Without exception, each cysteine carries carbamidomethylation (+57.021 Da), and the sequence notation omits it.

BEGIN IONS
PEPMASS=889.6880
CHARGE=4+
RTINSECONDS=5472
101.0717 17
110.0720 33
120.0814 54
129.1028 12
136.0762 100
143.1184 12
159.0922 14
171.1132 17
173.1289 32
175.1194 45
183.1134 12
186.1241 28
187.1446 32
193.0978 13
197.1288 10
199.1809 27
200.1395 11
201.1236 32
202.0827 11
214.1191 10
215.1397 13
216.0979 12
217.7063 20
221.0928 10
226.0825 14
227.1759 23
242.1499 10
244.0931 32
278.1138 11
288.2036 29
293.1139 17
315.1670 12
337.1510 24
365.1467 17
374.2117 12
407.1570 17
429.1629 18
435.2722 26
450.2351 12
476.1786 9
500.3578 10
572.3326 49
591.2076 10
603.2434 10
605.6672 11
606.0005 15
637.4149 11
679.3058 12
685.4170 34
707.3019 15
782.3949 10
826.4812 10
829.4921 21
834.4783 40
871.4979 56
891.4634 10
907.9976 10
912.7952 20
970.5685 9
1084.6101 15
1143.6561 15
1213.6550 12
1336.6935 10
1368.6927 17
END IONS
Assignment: ISGGYENVPTDDIHM[Oxidation]K[GG]QVDLENVWLHFIR - probable
Error: -0.7 ppm; Bond coverage: 12 of 28; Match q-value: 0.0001; Protein: Procollagen-lysine,2-oxoglutarate 5-dioxygenase 2 (PLOD2, O00469); Position in protein: 599-627; Species: Homo sapiens
Explained peaks: 136.0762 imm(Y); 871.4979 y6; 120.0814 imm(F); 572.3326 y4; 175.1194 y1; 685.4170 y5; 110.0720 imm(H); 201.1236 b2; 173.1289 a2; 244.0931 EN internal; 288.2036 y2; 186.1241 NV-CO internal; 435.2722 y3; 912.7952 y21^3; 429.1629 PTDD internal; 365.1467 SGGY internal; 1368.6927 y21^2; 293.1139 YE internal; 101.0717 imm(Q); 407.1570 YEN internal; 1084.6101 y8; 159.0922 imm(W); 226.0825 EN-H2O internal; 193.0978 GY-CO internal; 679.3058 PTDDIH internal; 315.1670 b4; 183.1134 b2-H2O; 1213.6550 y9; 216.0979 EN-CO internal; 278.1138 GGY internal; 202.0827 SGG internal; 214.1191 NV internal; 221.0928 GY internal; 1336.6935 y21-CH4SO^2; 197.1288 VP internal; 970.5685 y7

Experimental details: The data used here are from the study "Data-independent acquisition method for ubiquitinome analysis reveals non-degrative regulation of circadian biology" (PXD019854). This sample is of Homo sapiens origin. The study develops a data-independent acquisition workflow for antibody-enriched diGly (ubiquitin remnant) peptides and applies it to TNF signaling and the circadian ubiquitinome in human cell lines. Experimental condition: strain: U2OS; material: cells; treatment: MG132 (proteasome inhibitor); dose: 10 µM; time: 4 h; medium: DMEM with 10% fetal bovine serum; extract: diGly (K-ε-GG) antibody enrichment; fraction: pool P2. Cleavage enzyme: trypsin. Tandem mass spectra were obtained on Q Exactive by means of HCD fragmentation.